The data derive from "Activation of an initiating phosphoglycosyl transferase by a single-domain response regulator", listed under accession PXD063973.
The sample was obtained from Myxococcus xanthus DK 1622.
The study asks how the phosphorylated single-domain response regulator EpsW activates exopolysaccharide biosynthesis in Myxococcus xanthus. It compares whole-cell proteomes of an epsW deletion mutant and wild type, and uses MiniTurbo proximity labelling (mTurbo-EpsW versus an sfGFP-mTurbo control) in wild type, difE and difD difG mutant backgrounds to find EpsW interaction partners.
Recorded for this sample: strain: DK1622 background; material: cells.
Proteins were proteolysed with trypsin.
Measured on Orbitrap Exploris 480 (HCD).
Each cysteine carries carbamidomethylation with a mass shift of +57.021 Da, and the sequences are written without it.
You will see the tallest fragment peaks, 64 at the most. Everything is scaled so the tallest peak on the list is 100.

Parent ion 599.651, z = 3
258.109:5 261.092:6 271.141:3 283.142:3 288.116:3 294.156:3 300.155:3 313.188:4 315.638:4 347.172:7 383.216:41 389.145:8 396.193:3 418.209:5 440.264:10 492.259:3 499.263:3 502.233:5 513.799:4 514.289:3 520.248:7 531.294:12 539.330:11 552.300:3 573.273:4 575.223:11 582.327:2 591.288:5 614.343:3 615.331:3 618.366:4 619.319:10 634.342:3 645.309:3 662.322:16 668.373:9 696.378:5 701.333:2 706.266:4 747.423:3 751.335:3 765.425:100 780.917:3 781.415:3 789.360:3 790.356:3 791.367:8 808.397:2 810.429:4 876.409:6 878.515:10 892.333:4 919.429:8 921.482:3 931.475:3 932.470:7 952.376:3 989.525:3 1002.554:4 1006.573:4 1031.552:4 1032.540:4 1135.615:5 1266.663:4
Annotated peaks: 440.264: y4; 539.330: y5; 668.373: y6; 765.425: y7; 383.216: y7²⁺; 878.515: y8; 1006.573: y9; 1135.615: y10; 1266.663: y11; 347.172: b3; 418.209: b4; 531.294: b5; 662.322: b6; 791.367: b7; 919.429: b8; 747.423: y7-H2O; 989.525: y9-NH3; 780.917: y14-H2O²⁺; 781.415: y14-NH3²⁺; 645.309: b6-NH3; 634.342: a6; 258.109: EQ internal; 261.092: ME internal; 271.141: AQA internal; 294.156: VGH internal; 313.188: QAL internal; 502.233: LMEQ internal; 619.319: PEVGHV internal
Best hit: FAQALMEQLPEVGHVK (99%)
PTMs: none
Calculated monoisotopic mass: 1795.9291 Da
Share of listed intensity explained: 68%
Bond coverage: 10 of 15
From protein: Sarcosine oxidase, beta subunit family protein (MXAN_3963, Q1D5D0)
Protein positions: 397-412
Species: Myxococcus xanthus
Order taken from the database: F1-Q3, G13-K16